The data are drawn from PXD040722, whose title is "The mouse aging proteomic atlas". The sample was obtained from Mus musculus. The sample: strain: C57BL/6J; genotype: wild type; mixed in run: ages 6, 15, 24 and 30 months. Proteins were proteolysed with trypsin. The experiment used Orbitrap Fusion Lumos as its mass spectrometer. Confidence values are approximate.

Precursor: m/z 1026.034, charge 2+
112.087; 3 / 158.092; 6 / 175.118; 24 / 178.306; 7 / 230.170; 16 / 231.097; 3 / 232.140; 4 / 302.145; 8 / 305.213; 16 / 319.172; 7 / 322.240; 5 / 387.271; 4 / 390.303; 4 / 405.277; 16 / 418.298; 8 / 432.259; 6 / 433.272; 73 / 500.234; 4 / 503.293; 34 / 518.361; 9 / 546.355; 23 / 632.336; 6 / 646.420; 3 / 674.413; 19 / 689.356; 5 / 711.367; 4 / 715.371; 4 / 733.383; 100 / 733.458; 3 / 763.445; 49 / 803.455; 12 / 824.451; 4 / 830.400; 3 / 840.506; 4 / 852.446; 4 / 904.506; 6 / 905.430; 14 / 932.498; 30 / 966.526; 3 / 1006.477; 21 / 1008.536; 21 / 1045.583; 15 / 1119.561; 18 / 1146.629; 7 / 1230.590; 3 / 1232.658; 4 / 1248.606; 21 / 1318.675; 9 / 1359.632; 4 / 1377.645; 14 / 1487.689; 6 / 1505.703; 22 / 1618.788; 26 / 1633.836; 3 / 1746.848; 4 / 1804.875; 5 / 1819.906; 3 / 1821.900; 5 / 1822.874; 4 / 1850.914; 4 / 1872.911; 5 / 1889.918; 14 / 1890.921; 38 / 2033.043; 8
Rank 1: [TMTpro]-QIQEEITGN[Deamidated]TEALSGR
Match probability: 99%
Competing matches: n/a
Modifications: a TMTpro tag on the N-terminus and deamidation on N9 | Elemental formula: C79[13C]7H144N22[15N]2O33 | Monoisotopic mass: 2050.0503 Da | Intensity explained: 72% | Bond coverage: 14 of 15 | Species: Mus musculus | Precursor neutral mass: 2050.053 Da
Peak identities: y1+ = 175.118, y2+ = 232.140, y3+ = 319.172, y4+ = 432.259, y5+ = 503.293, y6+ = 632.336, y7+ = 733.383, y9+ = 905.430, y10+ = 1006.477, y11+ = 1119.561, y12+ = 1248.606, y13+ = 1377.645, y14+ = 1505.703, y15+ = 1618.788, b1+ = 433.272, b2+ = 546.355, b3+ = 674.413, b4+ = 803.455, b5+ = 932.498, b6+ = 1045.583, b7+ = 1146.629, b9+ = 1318.675, b14+ = 1819.906, y1-NH3+ = 158.092, y3-NH3+ = 302.145, y7-H2O+ = 715.371, y8-H2O+ = 830.400, y12-H2O+ = 1230.590, y13-H2O+ = 1359.632, y14-H2O+ = 1487.689, a1+ = 405.277, a2+ = 518.361, a3+ = 646.420, a5+ = 904.506, int. TE = 231.097, int. IQEE = 500.234, immonium R-NH3 = 112.087, tag ion = 305.213